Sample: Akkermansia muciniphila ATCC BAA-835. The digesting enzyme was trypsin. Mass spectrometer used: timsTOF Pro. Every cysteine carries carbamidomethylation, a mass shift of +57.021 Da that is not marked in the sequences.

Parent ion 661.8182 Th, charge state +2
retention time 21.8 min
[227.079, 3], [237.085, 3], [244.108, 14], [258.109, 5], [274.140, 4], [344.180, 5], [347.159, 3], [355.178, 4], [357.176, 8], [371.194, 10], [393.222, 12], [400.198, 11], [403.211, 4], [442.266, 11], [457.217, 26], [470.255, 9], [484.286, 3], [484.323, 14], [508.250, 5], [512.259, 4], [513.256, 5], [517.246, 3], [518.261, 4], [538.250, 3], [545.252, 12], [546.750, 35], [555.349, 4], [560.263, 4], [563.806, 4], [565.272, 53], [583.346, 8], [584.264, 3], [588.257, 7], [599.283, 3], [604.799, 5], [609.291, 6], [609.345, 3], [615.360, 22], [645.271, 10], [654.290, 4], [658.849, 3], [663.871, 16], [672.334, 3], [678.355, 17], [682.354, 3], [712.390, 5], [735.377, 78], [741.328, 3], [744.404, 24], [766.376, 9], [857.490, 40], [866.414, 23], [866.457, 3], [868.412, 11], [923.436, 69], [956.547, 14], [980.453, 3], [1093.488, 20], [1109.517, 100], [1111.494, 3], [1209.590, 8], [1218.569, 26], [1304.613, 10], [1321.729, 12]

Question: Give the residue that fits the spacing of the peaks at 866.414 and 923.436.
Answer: Here the gap is 57.022, a match for glycine (G) with its residue mass of 57.021.

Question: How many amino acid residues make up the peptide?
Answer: Length: 12 residues.

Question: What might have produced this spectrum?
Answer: NVWGMGLGDFAR
Reliability: 99%

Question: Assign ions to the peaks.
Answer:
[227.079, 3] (?), [237.085, 3] (?), [244.108, 14] (internal WG), [258.109, 5] (?), [274.140, 4] (?), [344.180, 5] (?), [347.159, 3] (?), [355.178, 4] (?), [357.176, 8] (?), [371.194, 10] (?), [393.222, 12] (y3), [400.198, 11] (b3), [403.211, 4] (?), [442.266, 11] (?), [457.217, 26] (b4), [470.255, 9] (?), [484.286, 3] (?), [484.323, 14] (?), [508.250, 5] (y4), [512.259, 4] (?), [513.256, 5] (?), [517.246, 3] (?), [518.261, 4] (?), [538.250, 3] (?), [545.252, 12] (?), [546.750, 35] (y10-17^2), [555.349, 4] (?), [560.263, 4] (a5), [563.806, 4] (?), [565.272, 53] (y5), [583.346, 8] (?), [584.264, 3] (?), [588.257, 7] (b5), [599.283, 3] (?), [604.799, 5] (y11^2), [609.291, 6] (?), [609.345, 3] (?), [615.360, 22] (?), [645.271, 10] (b6), [654.290, 4] (?), [658.849, 3] (?), [663.871, 16] (?), [672.334, 3] (?), [678.355, 17] (y6), [682.354, 3] (?), [712.390, 5] (?), [735.377, 78] (y7), [741.328, 3] (b7-17), [744.404, 24] (?), [766.376, 9] (?), [857.490, 40] (?), [866.414, 23] (y8), [866.457, 3] (?), [868.412, 11] (?), [923.436, 69] (y9), [956.547, 14] (?), [980.453, 3] (?), [1093.488, 20] (?), [1109.517, 100] (y10), [1111.494, 3] (?), [1209.590, 8] (?), [1218.569, 26] (?), [1304.613, 10] (?), [1321.729, 12] (?)